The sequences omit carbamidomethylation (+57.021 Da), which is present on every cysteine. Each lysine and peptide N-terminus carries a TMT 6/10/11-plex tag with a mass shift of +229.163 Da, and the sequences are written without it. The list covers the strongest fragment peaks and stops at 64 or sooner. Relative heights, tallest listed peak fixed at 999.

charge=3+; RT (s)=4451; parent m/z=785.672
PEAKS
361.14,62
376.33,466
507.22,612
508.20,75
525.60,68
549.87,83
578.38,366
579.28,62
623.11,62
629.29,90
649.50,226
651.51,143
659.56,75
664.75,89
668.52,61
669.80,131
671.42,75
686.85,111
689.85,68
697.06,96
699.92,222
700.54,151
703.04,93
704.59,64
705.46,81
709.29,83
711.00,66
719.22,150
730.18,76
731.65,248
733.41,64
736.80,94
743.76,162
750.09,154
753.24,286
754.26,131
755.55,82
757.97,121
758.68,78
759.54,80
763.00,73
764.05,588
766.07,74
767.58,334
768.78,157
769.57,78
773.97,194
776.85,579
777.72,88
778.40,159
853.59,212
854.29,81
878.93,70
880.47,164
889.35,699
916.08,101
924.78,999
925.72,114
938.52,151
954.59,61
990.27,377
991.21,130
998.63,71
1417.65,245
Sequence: STCNMCDM[+15.9949]TACEAAMK (90%) / STCNM[+15.9949]CDMTACEAAMK (10%)
Localization is not certain.
Mods: oxidation on M8
Calculated monoisotopic mass: 2353.9909 Da
Cleavages seen: 7 of 15
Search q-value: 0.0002
Protein: Tenascin (PAPYR_951, A0ABQ8UT77)
Position in protein: 3018-3033
Organism: Paratrimastix pyriformis
Observed mass: 2353.994 Da
Residues the ladder does not order: S1-C6, M8-A10
Fragment matches (first sequence):
- 924.78: b14²⁺
- 889.35: b13²⁺ or y13²⁺
- 507.22: y2
- 376.33: y1
- 990.27: b15²⁺
- 578.38: y3 or b3
- 1417.65: b10
- 649.50: y4
- 880.47: b13-H2O²⁺ or y13-H2O²⁺
- 778.40: y5
- 938.52: y6
- 700.54: b10-H2O²⁺
- 757.97: y11-H2O²⁺
- 686.85: y10²⁺
- 916.08: b14-H2O²⁺
- 629.29: y9²⁺
- 709.29: b10²⁺
- 854.29: b12²⁺
- 508.20: y2 isotope

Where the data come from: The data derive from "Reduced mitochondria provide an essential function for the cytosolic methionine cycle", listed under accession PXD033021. Taxon: Paratrimastix pyriformis. The proteins had been digested by trypsin. How were the spectra acquired? On Orbitrap Fusion, using CID. The fragment scans are low resolution (about ±0.5 m/z).